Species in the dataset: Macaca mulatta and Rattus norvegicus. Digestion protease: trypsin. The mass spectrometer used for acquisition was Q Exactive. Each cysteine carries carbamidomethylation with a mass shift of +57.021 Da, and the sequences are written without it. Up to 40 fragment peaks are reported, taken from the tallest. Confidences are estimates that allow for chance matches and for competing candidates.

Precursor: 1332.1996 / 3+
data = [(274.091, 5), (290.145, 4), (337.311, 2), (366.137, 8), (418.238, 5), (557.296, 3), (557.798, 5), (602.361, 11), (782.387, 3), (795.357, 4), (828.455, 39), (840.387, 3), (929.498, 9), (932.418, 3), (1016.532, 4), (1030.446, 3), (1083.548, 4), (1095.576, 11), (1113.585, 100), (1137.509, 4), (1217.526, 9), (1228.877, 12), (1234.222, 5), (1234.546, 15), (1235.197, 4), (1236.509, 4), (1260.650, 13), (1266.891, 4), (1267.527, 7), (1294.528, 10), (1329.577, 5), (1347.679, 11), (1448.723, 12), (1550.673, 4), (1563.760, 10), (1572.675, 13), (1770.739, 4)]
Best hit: GFADS[Phospho]LEQTNHEKDSES[Phospho]S[Phospho]NDDTSFPSTPEAIKDR
Reliability: 0.20
Alternative assignments: GFADSLEQTNHEKDS[Phospho]ES[Phospho]S[Phospho]NDDTSFPSTPEAIKDR (0.15); GFADS[Phospho]LEQTNHEKDS[Phospho]ESS[Phospho]NDDTSFPSTPEAIKDR (0.10); GFADS[Phospho]LEQTNHEKDS[Phospho]ES[Phospho]SNDDTSFPSTPEAIKDR (0.10); none of these (0.45)
Same sequence; the site is what is uncertain.
Marked peaks for the leading candidate: 290.145 = y2+ | 418.238 = y3+ | 557.296 = y10++ | 602.361 = y5+ | 782.387 = y14++ | 828.455 = y7+ | 929.498 = y8+ | 1016.532 = y9+ | 1095.576 = y10-H2O+ | 1113.585 = y10+ | 1260.650 = y11+ | 1347.679 = y12+ | 1448.723 = y13+ | 1563.760 = y14+ | 1770.739 = b16-H3PO4+